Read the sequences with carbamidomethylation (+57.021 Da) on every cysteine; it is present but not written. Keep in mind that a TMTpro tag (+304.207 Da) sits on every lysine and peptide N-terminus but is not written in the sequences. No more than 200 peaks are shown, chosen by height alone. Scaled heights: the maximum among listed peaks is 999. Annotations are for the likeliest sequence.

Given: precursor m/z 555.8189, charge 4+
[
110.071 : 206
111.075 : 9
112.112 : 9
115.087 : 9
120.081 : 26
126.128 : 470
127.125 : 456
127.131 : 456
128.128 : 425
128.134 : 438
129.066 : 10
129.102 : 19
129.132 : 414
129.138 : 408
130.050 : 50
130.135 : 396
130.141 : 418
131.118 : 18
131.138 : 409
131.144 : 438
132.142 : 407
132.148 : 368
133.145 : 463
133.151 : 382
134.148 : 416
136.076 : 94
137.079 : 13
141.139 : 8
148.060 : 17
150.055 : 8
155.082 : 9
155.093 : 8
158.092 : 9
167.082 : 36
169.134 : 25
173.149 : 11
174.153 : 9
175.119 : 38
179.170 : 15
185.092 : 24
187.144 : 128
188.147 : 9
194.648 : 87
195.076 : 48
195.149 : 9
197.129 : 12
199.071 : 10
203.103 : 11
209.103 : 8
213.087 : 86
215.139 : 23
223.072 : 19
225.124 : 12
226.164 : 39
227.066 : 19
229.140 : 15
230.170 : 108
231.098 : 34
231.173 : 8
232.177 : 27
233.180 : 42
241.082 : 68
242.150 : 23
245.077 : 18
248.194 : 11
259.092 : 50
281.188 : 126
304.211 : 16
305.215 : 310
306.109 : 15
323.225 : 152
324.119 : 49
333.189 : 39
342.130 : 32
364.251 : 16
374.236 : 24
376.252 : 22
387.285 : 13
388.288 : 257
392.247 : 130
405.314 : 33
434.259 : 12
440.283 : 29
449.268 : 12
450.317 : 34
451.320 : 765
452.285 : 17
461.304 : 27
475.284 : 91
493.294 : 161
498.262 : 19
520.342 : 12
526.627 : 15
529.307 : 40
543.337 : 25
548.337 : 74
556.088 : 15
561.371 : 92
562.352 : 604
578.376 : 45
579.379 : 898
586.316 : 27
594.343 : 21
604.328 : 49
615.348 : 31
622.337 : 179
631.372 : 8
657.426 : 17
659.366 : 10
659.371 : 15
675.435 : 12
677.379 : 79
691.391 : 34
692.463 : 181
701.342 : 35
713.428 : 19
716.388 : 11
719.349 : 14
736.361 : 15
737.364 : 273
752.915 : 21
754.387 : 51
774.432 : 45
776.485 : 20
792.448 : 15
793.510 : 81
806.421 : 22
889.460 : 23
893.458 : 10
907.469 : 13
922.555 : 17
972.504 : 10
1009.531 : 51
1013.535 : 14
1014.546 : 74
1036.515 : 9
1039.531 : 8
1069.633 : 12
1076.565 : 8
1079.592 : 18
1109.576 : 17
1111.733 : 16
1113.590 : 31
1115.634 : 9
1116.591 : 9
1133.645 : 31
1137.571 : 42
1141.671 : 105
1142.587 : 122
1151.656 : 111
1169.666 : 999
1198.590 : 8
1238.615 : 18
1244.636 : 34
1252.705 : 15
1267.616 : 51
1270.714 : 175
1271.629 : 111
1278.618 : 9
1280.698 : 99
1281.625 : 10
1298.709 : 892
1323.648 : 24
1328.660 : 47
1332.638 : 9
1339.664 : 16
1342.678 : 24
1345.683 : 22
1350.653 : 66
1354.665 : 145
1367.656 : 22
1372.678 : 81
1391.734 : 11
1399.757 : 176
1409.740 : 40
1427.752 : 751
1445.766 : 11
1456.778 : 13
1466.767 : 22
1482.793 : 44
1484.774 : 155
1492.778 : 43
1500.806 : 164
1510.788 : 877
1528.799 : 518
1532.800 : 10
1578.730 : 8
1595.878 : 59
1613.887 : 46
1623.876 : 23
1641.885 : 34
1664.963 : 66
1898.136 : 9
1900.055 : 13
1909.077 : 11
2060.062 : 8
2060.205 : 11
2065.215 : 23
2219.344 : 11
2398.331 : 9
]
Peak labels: 126.13 = reporter ion, 127.13 = reporter ion, 127.13 = reporter ion, 128.13 = reporter ion, 128.13 = reporter ion, 129.13 = reporter ion, 129.14 = reporter ion, 130.14 = reporter ion, 130.14 = reporter ion, 131.14 = reporter ion, 131.14 = reporter ion, 132.14 = reporter ion, 132.15 = reporter ion, 133.15 = reporter ion, 133.15 = reporter ion, 134.15 = reporter ion, 187.14 = TI-CO internal, 188.15 = TI-CO internal iso1, 197.13 = TI-H2O internal, 203.10 = TE-CO internal, 213.09 = TE-H2O internal, 215.14 = TI internal, 226.16 = y1^2+, 227.07 = ED-H2O internal, 231.10 = TE internal, 241.08 = EE-H2O internal, 242.15 = IQ internal, 245.08 = ED internal, 259.09 = EE internal, 305.22 = whole tag, 364.25 = a1, 392.25 = b1, 451.32 = y1, 475.28 = b2-H2O, 493.29 = b2, 520.34 = DK-CO internal, 548.34 = DK internal, 561.37 = y2-H2O, 562.35 = y2-NH3, 579.38 = y2, 594.34 = a3, 604.33 = b3-H2O, 622.34 = b3, 659.37 = EDK-H2O internal, 675.44 = y3-NH3, 677.38 = EDK internal, 691.39 = KEE internal, 692.46 = y3, 719.35 = b4-H2O, 737.36 = b4, 776.49 = y4-NH3, 792.45 = KEET internal, 793.51 = y4, 806.42 = EDKE internal, 922.56 = y5, 1141.67 = a5, 1151.66 = b5-H2O, 1169.67 = b5, 1270.71 = a6, 1280.70 = b6-H2O, 1298.71 = b6, 1399.76 = a7, 1409.74 = b7-H2O, 1427.75 = b7, 1500.81 = a8, 1510.79 = b8-H2O, 1528.80 = b8, 1613.89 = a9, 1623.88 = b9-H2O, 1641.89 = b9
Top hit: STEDKEETIQK
Estimated confidence: 99%
PTMs: only the fixed ones
Calculated monoisotopic mass: 2219.2467 Da
Error: -0.1 ppm
Share of listed intensity explained: 80%
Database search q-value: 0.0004
Source protein: RNA polymerase III subunit GL (Polr3gl, A0ABK0LKL7)
Protein positions: 140-150
Organism: Rattus norvegicus
Observed mass: 2219.246 Da
Residues the ladder does not order: none

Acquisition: Biological source: Rattus norvegicus. Sample details: material: hippocampus; time: young adult (8 weeks old at start); tmt mix: ethanol gavage and water gavage rats; fraction: 20. The sample was digested using trypsin. Instrument: Q Exactive HF.